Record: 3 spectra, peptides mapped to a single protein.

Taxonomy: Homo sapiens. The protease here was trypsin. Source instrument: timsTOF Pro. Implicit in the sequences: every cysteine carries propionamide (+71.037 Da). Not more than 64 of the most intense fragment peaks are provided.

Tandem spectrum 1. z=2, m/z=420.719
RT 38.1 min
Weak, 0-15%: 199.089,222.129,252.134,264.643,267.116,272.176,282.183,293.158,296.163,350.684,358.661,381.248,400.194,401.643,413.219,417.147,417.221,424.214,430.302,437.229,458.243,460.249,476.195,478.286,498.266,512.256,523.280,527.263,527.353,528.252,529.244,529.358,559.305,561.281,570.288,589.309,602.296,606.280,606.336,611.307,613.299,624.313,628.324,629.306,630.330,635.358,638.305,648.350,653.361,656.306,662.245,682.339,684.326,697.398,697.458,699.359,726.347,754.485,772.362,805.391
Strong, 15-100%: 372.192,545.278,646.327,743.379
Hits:
  PPTQGQGR - almost certain, 98%
What each peak is: 296.16 b3, 372.19 y7++, 400.19 y4-NH3, 417.22 y4, 424.21 b4, 528.25 y5-NH3, 545.28 y5, 628.32 y6-H2O, 629.31 y6-NH3, 646.33 y6, 726.35 y7-NH3, 743.38 y7

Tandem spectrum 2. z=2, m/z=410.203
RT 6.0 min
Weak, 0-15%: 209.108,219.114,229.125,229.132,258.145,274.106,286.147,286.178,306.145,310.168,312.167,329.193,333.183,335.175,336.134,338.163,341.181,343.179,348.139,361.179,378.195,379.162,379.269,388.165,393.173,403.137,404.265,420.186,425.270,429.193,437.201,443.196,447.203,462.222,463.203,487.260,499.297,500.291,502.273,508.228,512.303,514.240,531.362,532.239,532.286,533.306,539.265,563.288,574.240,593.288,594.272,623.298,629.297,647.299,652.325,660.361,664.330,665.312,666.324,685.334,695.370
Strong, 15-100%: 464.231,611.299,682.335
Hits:
  HAFSMAR - almost certain, 99%
What each peak is: 219.11 AF internal, 229.13 y2-NH3, 306.15 AFS internal, 338.16 b3-H2O, 443.20 b4, 447.20 y4-NH3, 464.23 y4, 574.24 b5, 593.29 y5-H2O, 594.27 y5-NH3, 611.30 y5, 664.33 y6-H2O, 665.31 y6-NH3, 682.34 y6

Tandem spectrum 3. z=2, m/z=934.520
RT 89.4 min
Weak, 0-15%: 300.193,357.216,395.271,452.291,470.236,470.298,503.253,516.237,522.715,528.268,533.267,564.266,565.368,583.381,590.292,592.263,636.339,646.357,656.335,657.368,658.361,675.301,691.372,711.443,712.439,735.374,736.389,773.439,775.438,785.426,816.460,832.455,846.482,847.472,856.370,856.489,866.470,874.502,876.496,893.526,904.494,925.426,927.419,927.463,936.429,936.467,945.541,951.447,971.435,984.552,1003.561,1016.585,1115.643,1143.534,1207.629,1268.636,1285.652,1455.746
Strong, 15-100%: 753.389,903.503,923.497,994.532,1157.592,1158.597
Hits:
  SLVIGLQYAGIPSVNSLH - almost certain, 99%
What each peak is: 300.19 b3, 452.29 b5-H2O, 470.24 y4, 470.30 b5, 565.37 b6-H2O, 583.38 b6, 656.34 y6, 711.44 b7, 735.37 y7-H2O, 753.39 y7, 856.49 b8-H2O, 866.47 y8, 874.50 b8, 923.50 y9, 945.54 b9, 984.55 b10-H2O, 994.53 y10, 1115.64 b11, 1157.59 y11, 1158.60 y11 13C, 1268.64 y12-NH3, 1285.65 y12, 1455.75 y14

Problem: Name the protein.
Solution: Synapsin-1 (SYN1, P17600).

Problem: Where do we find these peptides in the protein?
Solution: HAFSMAR (188-194), SLVIGLQYAGIPSVNSLH (200-217), PPTQGQGR (524-531).

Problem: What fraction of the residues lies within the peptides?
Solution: They account for 33 of the protein's 705 residues (5%).